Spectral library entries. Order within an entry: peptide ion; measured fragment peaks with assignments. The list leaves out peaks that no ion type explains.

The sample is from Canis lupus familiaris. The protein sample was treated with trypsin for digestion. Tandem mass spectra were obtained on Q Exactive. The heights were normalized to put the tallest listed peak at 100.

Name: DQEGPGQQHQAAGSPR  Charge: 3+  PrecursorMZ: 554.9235
(127.086, 27) "GP-CO internal"
(155.081, 19) "GP internal"
(227.067, 27) "b2-NH3"
(244.093, 81) "b2"
(412.211, 18) "y8^2+"
(416.226, 15) "y4"
(487.263, 28) "y5"
(558.303, 50) "y6"
(617.309, 60) "y12^2+"
(645.817, 100) "y13^2+"
(686.364, 24) "y7"
(701.338, 19) "y14-H2O^2+"
(701.835, 26) "y14-NH3^2+"
(710.338, 21) "y14^2+"
(823.419, 48) "y8"
Assignment confidence: 0.99

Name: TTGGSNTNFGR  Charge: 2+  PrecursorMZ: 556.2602
(131.081, 1) "TG-CO internal"
(141.065, 2) "TG-H2O internal"
(145.060, 1) "GS internal"
(159.077, 8) "TG internal"
(175.108, 49) "a2"
(175.122, 2) "y1"
(185.092, 12) "b2-H2O"
(198.087, 6) "NT-H2O internal"
(202.082, 2) "SN internal"
(203.103, 25) "b2"
(216.098, 5) "NT internal"
(232.140, 11) "y2"
(242.114, 9) "b3-H2O"
(379.212, 8) "y3"
(389.187, 4) "y7-H2O^2+"
(446.207, 5) "y9-H2O^2+"
(446.699, 1) "y9-NH3^2+"
(476.224, 2) "y4-NH3"
(493.253, 11) "y4"
(594.301, 15) "y5"
(691.322, 2) "y6-NH3"
(708.344, 15) "y6"
(795.376, 12) "y7"
(835.375, 2) "y8-NH3"
(852.396, 20) "y8"
(891.410, 5) "y9-H2O"
(909.418, 100) "y9"
(1010.466, 4) "y10"
Assignment confidence: 0.99

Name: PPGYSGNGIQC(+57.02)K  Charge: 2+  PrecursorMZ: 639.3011
(127.087, 5) "PG-CO internal"
(129.103, 35) "y1-H2O"
(130.086, 9) "y1-NH3"
(133.043, 22) "imm. C(cam)"
(136.076, 8) "imm. Y"
(147.112, 27) "y1"
(155.081, 22) "PG internal"
(289.096, 6) "QC(+57.02) internal"
(289.131, 10) "y2-H2O"
(290.117, 9) "y2-NH3"
(307.143, 76) "y2"
(318.145, 8) "PGY internal"
(415.195, 8) "b4"
(417.190, 12) "y3-H2O"
(418.175, 22) "y3-NH3"
(435.202, 10) "y3"
(590.775, 100) "y11^2+"
(605.310, 11) "y5"
(630.793, 7) "precursor-NH3^2+"
(730.321, 12) "b8"
(776.377, 21) "y7"
(843.398, 36) "b9"
(863.407, 36) "y8"
(971.460, 21) "b10"
(1026.464, 9) "y9"
(1083.478, 40) "y10"
(1180.547, 34) "y11"
Assignment confidence: 0.99

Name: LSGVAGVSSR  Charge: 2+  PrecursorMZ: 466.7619
(129.102, 31) "GV-CO internal"
(157.097, 2) "GV internal"
(173.128, 25) "a2"
(175.119, 8) "y1"
(183.112, 7) "b2-H2O"
(201.123, 17) "b2"
(226.119, 3) "SGV-H2O internal"
(240.135, 25) "b3-H2O"
(244.130, 9) "SGV internal"
(245.127, 2) "y2-NH3"
(258.144, 17) "b3"
(262.150, 2) "y2"
(315.166, 7) "SGVA internal"
(329.218, 20) "a4"
(332.159, 6) "y3-NH3"
(349.184, 10) "y3"
(357.215, 2) "b4"
(448.247, 7) "y4"
(505.273, 50) "y5"
(576.310, 100) "y6"
(675.383, 8) "y7"
(732.399, 61) "y8"
(819.433, 50) "y9"
Assignment confidence: 0.99